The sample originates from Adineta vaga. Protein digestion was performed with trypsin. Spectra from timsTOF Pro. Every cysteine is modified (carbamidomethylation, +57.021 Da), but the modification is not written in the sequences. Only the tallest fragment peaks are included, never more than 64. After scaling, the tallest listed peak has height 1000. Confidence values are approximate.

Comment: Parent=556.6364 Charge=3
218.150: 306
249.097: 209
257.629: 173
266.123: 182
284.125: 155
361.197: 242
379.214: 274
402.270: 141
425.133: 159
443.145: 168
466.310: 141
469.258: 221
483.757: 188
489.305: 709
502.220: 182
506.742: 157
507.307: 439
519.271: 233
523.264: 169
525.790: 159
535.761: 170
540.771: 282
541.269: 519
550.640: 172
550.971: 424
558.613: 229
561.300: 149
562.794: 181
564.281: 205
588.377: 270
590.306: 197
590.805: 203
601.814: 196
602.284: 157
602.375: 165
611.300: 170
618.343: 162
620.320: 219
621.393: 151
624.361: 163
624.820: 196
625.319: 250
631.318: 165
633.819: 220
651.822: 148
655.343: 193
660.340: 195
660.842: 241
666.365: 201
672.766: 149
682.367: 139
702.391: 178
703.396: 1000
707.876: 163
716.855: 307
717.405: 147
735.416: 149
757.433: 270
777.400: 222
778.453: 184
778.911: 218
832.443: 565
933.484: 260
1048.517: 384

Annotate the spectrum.
218.150: y2 +AK | 402.270: y4 +AI | 489.305: y5 +S | 588.377: y6 +V | 703.396: y7 +D | 832.443: y8 +E | 933.484: y9 +T | 1048.517: y10 +D | 266.123: b2 +HQ | 379.214: b3 +L | 507.307: b4 +K | 735.416: b6 +LD | 540.771: b9++ +TED | 590.306: b10++ +V | 633.819: b11++ +S | 249.097: b2-NH3 | 361.197: b3-H2O | 602.375: b5-H2O | 717.405: b6-H2O | 624.820: b11-H2O++ | 625.319: b11-NH3++ | 660.340: b12-H2O++ | 550.640: prec-H2O+++ | 550.971: prec-NH3+++ | 590.805: b10++ isotope | 660.842: b12-H2O++ isotope

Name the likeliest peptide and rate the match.
HQLKLDTEDVSAIAK [99%]